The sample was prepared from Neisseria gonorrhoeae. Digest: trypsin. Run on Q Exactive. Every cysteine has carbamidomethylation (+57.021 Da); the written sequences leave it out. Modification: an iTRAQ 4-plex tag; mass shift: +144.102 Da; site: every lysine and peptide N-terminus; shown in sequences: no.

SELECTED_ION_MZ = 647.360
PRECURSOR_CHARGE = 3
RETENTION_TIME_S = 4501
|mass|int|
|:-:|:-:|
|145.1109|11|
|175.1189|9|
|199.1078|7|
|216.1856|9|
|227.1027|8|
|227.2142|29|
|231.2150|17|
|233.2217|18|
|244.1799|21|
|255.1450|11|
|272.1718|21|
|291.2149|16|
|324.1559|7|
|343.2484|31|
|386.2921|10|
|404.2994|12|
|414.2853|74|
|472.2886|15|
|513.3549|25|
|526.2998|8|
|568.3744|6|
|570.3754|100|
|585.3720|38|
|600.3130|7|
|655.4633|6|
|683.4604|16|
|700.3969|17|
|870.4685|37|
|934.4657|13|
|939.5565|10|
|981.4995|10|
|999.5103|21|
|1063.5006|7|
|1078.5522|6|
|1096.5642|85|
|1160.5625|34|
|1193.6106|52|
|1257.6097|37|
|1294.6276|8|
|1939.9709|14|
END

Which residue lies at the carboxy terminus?
The residue is arginine (R).

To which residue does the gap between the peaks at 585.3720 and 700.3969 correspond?
Subtraction gives 115.0249, which matches the residue mass of aspartate (D) (115.0269).

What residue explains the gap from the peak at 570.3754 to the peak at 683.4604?
The peaks are 113.0850 apart, matching leucine or isoleucine (L/I) with residue mass 113.0841.

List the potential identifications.
VVAVGLPPESM[Oxidation]DLSIPR [high, 99%]

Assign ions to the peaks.
y1	175.1189
y2	272.1718
y4	472.2886
y5	585.3720
y6	700.3969
y8	934.4657
y9	1063.5006
y10	1160.5625
y11	1257.6097
b1	244.1799
b2	343.2484
b3	414.2853
b4	513.3549
b5	570.3754
b6	683.4604
y2-NH3	255.1450
y8-CH4SO	870.4685
y9-CH4SO	999.5103
y10-CH4SO	1096.5642
y11-CH4SO	1193.6106
a1	216.1856
a3	386.2921
a6	655.4633
PE-CO internal	199.1078
PE internal	227.1027
PPE internal	324.1559
tag ion	145.1109

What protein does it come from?
alcohol dehydrogenase (adhP, Q5F6V3), residues 257 to 273.

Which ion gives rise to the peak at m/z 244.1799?
m/z 244.1799 is identified as b1, representing the first residue (V), charge 1+.

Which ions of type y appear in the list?
y1, y2, y4, y5, y6, y8, y9, y10 and y11.